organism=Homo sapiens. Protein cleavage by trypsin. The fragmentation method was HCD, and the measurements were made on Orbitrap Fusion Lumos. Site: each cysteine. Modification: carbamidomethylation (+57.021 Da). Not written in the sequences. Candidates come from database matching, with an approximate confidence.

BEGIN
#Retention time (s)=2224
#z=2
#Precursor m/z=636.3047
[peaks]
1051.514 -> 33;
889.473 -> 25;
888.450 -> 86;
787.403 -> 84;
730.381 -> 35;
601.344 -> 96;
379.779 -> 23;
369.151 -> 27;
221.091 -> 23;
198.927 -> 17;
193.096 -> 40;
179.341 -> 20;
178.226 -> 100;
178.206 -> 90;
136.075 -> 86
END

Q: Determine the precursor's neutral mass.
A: Subtract 1.00728 from the m/z and multiply the result by 2: 1270.595 Da.

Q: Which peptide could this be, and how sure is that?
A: GYYTGEPSK(+114.04)R [near certain]

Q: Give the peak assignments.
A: 601.344 y4, 136.075 Imm-Y, 888.450 y7, 787.403 y6, 193.096 a2, 730.381 y5, 1051.514 y8, 221.091 b2

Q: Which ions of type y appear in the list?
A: y4, y5, y6, y7 and y8.

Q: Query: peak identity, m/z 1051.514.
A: Identity of m/z 1051.514: y8 - the last 8 residues (YTGEPSKR), charge 1+.

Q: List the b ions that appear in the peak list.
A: b2.